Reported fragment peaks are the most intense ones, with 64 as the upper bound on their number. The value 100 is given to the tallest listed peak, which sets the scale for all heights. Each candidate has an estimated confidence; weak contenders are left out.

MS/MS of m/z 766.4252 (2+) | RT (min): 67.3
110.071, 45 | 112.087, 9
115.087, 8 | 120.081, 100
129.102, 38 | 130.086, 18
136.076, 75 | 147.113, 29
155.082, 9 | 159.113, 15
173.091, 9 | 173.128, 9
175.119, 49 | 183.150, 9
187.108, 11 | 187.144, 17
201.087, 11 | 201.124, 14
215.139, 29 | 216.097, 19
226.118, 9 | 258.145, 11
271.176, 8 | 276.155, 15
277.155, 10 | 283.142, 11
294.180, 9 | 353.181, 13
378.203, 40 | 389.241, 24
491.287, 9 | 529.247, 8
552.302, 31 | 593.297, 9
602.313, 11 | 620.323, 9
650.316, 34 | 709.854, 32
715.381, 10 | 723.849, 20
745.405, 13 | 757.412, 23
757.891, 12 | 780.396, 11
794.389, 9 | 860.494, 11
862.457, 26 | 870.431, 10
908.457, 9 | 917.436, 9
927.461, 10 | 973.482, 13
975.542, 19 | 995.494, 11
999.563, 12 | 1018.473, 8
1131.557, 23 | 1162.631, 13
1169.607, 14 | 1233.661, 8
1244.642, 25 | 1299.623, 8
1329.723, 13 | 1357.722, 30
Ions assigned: 112.087 [R-NH3 immonium] | 136.076 [Y immonium] | 155.082 [a2] | 175.119 [y1] | 271.176 [y2-NH3] | 353.181 [b4] | 757.412 [precursor-H2O^2+] | 860.494 [y7] | 1018.473 [b9] | 1131.557 [b10] | 1162.631 [y9-NH3] | 1244.642 [b11] | 1329.723 [a12] | 1357.722 [b12]
Match: (pyro)-QAVAYRQMSLLLR
Match probability: 99%
Modifications: cyclisation to pyroglutamate on the N-terminus
Error: +1.2 ppm
Share of listed intensity explained: 26%
Backbone bonds with an ion: 6 of 12
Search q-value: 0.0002
Observed mass: 1530.836 Da
Stretches of unproven order: Q1-A4, Y5-R6, Q7-S9

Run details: The study's record names Homo sapiens and Mus musculus. Recorded for this sample: strain: C57BL/6; material: cerebellum; genotype: wild type; extract: whole tissue lysate (8 M urea); method: Orbitrap Exploris 480. Cleaved with trypsin. Precursor fragmentation: HCD.